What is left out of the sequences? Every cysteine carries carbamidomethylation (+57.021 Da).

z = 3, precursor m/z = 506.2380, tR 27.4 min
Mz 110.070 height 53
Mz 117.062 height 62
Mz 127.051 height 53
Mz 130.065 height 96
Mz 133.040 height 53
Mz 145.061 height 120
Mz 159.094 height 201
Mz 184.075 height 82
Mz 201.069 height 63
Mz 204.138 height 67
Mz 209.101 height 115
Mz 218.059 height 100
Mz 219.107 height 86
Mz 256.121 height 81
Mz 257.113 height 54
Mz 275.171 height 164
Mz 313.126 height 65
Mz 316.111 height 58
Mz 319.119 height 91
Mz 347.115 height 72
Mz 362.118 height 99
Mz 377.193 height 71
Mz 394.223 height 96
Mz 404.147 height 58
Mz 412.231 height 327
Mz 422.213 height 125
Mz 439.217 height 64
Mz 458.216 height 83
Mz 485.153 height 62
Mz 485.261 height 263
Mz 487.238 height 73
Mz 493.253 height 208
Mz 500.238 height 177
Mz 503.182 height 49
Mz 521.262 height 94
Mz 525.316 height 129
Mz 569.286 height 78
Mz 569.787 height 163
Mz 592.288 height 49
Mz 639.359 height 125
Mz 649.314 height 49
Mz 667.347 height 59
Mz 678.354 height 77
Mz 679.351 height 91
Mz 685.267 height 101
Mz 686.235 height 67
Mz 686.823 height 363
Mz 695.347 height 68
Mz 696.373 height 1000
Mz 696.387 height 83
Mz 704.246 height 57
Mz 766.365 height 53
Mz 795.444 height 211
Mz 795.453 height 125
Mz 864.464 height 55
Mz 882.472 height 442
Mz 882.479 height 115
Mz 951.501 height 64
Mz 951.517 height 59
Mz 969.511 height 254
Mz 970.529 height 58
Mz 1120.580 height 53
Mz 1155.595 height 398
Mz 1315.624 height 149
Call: GSGCWSSVGNIHAGK
Confidence: 99%
Modified residues: only the fixed ones
Molecular formula: C63H97N21O21S
Monoisotopic mass: 1515.6889 Da
Precursor error: +2.2 ppm
Share of listed intensity explained: 66%
Bond coverage: 12 of 14
Neutral mass: 1515.692 Da
Order not fixed by the main ion series: G1-S2, G14-K15
Marked peaks:
- 204.14: y2
- 275.17: y3
- 412.23: y4
- 525.32: y5
- 639.36: y6
- 696.37: y7
- 795.44: y8
- 882.48: y9
- 969.51: y10
- 485.26: y10 2+
- 1155.60: y11
- 1315.62: y12
- 686.82: y13 2+
- 458.22: y13 3+
- 145.06: b2
- 362.12: b4
- 394.22: y4-H2O
- 679.35: y7-NH3
- 864.46: y9-H2O
- 951.50: y10-H2O
- 569.29: y11-H2O 2+
- 569.79: y11-NH3 2+
- 649.31: y12-H2O 2+
- 127.05: b2-H2O
- 184.08: b3-H2O
- 704.25: b7-H2O
- 500.24: precursor-H2O 3+
- 218.06: internal-GC
- 347.12: internal-CW
- 422.21: internal-GNIH
- 110.07: H immonium
- 159.09: W immonium

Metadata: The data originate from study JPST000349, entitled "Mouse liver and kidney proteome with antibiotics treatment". The sample originates from Mus musculus. Sample details: material: kidney. Peptides were generated by digestion with trypsin. The measurements were made on TripleTOF 5600.